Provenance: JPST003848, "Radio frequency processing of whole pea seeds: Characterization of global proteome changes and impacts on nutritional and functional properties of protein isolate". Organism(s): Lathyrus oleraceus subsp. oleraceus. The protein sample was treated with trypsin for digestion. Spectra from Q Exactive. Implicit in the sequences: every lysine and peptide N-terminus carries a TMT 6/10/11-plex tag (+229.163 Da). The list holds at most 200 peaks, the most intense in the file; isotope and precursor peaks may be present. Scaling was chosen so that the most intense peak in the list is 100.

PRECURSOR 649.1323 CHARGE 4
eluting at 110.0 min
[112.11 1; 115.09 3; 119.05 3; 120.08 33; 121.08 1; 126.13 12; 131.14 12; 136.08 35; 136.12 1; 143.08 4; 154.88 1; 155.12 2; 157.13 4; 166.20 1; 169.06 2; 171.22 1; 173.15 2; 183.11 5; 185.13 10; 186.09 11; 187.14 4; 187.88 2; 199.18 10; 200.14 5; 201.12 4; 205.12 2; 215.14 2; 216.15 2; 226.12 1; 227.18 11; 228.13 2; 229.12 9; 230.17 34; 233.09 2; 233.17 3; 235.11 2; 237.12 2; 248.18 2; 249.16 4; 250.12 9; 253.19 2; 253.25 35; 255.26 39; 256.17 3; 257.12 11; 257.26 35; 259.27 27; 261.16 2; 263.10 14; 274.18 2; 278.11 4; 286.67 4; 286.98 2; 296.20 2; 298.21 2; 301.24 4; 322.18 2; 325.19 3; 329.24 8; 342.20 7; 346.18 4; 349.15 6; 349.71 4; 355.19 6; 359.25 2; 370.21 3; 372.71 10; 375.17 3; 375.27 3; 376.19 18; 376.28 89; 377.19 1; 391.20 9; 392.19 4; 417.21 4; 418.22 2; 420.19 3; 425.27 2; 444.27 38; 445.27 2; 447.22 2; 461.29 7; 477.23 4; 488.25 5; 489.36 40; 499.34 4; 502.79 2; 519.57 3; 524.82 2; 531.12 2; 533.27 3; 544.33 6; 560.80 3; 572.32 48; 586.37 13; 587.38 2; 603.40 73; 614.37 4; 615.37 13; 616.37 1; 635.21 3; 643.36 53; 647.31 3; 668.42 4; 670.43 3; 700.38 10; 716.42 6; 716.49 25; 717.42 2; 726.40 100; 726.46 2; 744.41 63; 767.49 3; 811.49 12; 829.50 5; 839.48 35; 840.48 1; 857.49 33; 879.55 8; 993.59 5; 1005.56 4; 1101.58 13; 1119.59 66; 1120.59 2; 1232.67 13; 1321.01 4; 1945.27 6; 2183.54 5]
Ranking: {"VDQATLFDLILAANYLNIK": "near certain"}
Modified residues: only the fixed ones
Elemental formula: C115[13C]8H199N25[15N]2O33
Bonds covered: 14 of 18
Fragment ions: [(115.09, "int(AA-CO)"), (120.08, "imm F"), (121.08, "imm F 13C"), (126.13, "tag reporter"), (131.14, "tag reporter"), (136.08, "imm Y"), (143.08, "int(AA)"), (157.13, "int(LA-CO)"), (185.13, "int(LA)"), (186.09, "int(AN)"), (187.14, "int(TL-CO)"), (199.18, "int(LI-CO)"), (200.14, "int(LN-CO)"), (201.12, "int(DL-CO)"), (215.14, "int(TL)"), (227.18, "int(LI)"), (228.13, "int(LN)"), (229.12, "int(DL)"), (230.17, "tag ion"), (233.17, "int(LF-CO)"), (235.11, "int(FD-CO)"), (250.12, "int(NY-CO)"), (256.17, "int(LAA)"), (257.12, "int(AAN)"), (261.16, "int(LF)"), (263.10, "int(FD)"), (278.11, "int(NY)"), (298.21, "int(ILA)"), (301.24, "a1"), (329.24, "b1"), (342.20, "int(DLI)"), (349.15, "int(ANY)"), (359.25, "y1-NH3"), (370.21, "int(LAAN)"), (376.19, "int(LFD)"), (376.28, "y1"), (377.19, "int(LFD) 13C"), (391.20, "int(NYL)"), (420.19, "int(AANY)"), (444.27, "b2"), (445.27, "b2 13C"), (477.23, "int(TLFD)"), (489.36, "y2"), (544.33, "a3"), (572.32, "b3"), (586.37, "y3-NH3"), (587.38, "y3-NH3 13C"), (603.40, "y3"), (615.37, "a4"), (616.37, "a4 13C"), (643.36, "b4"), (716.49, "y4"), (726.40, "b5-H2O"), (744.41, "b5"), (829.50, "a6"), (839.48, "b6-H2O"), (840.48, "b6-H2O 13C"), (857.49, "b6"), (879.55, "y5"), (993.59, "y6"), (1101.58, "b8-H2O"), (1119.59, "b8"), (1120.59, "b8 13C"), (1232.67, "b9")]